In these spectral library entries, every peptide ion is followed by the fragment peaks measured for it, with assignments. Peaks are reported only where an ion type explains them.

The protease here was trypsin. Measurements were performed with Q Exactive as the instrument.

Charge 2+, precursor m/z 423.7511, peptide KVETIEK
718.402 | 15 y6;
619.329 | 11 y5;
601.319 | 5 y5-H2O;
490.288 | 5 y4;
441.234 | 4 b4-NH3;
415.237 | 3 precursor-NH3++;
389.240 | 9 y3;
344.184 | 2 int. ETI;
330.166 | 9 int. VET;
326.173 | 3 int. ETI-H2O;
312.156 | 7 int. VET-H2O;
276.155 | 11 y2;
258.145 | 22 y2-H2O;
211.144 | 4 b2-NH3;
200.176 | 3 a2;
147.113 | 22 y1;
130.087 | 26 y1-NH3;
129.103 | 100 y1-H2O;
102.055 | 19 imm E;
101.108 | 3 a1
Reliability: 99%

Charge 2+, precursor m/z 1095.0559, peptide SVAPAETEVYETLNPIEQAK
1305.669 | 37 y11;
1142.604 | 14 y10;
1013.562 | 9 y9;
912.523 | 8 y8;
799.437 | 24 y7;
685.390 | 100 y6;
627.301 | 23 int. PAETEV;
528.231 | 43 int. PAETE;
475.251 | 29 y4;
468.245 | 11 int. PIEQ;
457.239 | 11 y4-H2O;
399.189 | 29 int. PAET;
369.179 | 6 int. APAE;
346.208 | 9 y3;
330.168 | 8 int. TEV;
329.183 | 17 y3-NH3;
298.141 | 87 int. PAE;
258.145 | 8 b3;
240.134 | 11 b3-H2O;
231.098 | 9 int. ET;
218.150 | 9 y2;
187.108 | 48 b2;
169.097 | 67 b2-H2O;
159.113 | 38 a2;
147.113 | 7 y1;
136.076 | 14 imm Y
Reliability: 99%